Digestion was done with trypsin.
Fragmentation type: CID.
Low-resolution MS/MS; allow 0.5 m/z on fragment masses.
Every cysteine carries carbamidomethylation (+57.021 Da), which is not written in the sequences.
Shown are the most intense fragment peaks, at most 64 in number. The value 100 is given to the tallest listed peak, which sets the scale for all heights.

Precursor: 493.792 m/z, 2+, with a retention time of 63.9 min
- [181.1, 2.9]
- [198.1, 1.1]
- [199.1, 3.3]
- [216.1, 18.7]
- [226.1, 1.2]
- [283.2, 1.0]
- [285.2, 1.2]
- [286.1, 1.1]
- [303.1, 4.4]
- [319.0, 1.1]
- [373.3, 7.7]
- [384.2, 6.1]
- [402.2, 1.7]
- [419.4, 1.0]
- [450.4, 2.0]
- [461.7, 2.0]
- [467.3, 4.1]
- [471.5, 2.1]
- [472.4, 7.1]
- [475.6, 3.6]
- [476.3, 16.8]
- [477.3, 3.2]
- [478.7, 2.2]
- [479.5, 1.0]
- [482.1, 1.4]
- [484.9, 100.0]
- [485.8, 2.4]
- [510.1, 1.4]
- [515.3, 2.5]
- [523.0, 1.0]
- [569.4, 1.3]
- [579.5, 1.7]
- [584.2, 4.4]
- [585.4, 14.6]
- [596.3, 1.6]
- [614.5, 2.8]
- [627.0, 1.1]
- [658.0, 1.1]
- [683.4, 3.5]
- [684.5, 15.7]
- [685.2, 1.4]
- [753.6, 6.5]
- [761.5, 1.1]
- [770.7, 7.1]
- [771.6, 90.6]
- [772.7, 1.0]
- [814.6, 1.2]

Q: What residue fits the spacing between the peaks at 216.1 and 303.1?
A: The gap is 87.0, which matches serine (S), residue mass 87.0.

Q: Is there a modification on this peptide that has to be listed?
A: Yes, this peptide carries a heavy SILAC label on K9.

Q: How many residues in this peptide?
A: Length: 9 residues.

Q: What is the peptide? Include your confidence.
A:
#1 SQSVLVFAK(+8.01), 99%

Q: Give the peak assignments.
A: y3 = 373.3, y4 = 472.4, y5 = 585.4, y6 = 684.5, y7 = 771.6, y8(2+) = 450.4, b2 = 216.1, b3 = 303.1, b5 = 515.3, b6 = 614.5, y7-H2O = 753.6, b2-NH3 = 199.1, b4-H2O = 384.2, precursor-H2O(2+) = 484.9, y7 isotope = 772.7

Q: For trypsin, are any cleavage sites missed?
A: Zero.

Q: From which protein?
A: Large ribosomal subunit protein uL1 (rplA, A6QEJ0), residues 72 to 80.

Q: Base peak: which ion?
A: The annotation at m/z 484.9 is precursor-H2O(2+), which stands for the whole peptide after loss of water.

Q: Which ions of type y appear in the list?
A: y3, y4, y5, y6, y7 and y8.